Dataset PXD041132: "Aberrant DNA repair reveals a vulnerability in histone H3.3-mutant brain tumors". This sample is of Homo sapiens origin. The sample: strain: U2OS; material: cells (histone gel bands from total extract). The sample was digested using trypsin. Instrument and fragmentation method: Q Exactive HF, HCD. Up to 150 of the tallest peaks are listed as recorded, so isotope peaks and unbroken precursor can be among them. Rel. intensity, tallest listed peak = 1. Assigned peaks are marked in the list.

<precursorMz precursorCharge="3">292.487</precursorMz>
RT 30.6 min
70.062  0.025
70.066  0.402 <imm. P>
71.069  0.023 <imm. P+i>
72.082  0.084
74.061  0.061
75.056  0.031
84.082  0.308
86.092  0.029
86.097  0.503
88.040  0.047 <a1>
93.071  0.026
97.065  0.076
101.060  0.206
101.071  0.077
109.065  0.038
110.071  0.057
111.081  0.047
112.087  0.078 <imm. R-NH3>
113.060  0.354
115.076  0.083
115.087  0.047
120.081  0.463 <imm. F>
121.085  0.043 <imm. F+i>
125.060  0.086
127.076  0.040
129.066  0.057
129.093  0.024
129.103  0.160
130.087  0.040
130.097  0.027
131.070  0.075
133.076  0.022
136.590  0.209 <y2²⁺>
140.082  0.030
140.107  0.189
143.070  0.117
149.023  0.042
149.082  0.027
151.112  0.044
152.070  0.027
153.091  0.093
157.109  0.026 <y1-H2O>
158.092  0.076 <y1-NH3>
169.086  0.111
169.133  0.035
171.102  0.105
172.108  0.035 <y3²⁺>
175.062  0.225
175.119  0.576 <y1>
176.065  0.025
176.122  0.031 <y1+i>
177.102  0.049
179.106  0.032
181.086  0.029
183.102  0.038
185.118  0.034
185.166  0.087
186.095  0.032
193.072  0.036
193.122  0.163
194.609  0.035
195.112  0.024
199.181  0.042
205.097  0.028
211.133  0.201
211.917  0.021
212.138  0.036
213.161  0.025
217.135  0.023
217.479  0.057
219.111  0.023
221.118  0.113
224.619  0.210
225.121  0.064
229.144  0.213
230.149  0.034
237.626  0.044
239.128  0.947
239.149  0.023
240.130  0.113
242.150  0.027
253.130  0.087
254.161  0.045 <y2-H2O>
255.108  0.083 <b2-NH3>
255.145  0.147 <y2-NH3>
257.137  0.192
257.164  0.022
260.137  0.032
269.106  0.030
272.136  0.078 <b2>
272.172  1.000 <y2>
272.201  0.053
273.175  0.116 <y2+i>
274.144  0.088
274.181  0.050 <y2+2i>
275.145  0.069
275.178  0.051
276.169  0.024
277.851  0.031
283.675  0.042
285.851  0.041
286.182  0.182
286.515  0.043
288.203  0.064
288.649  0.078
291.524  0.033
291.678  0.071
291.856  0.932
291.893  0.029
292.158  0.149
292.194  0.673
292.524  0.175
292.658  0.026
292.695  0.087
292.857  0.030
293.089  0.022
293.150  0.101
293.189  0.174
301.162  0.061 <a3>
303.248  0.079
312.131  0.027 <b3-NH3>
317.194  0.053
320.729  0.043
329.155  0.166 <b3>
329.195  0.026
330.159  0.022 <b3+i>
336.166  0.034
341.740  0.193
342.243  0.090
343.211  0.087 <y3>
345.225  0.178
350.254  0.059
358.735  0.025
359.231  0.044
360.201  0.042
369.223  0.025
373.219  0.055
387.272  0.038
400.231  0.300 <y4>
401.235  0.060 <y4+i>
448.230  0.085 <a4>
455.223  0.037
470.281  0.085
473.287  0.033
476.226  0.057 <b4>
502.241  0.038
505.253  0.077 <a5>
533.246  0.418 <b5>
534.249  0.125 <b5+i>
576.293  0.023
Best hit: DRGFGAPR (95%)
Mods: none; Observed mass: 874.439 Da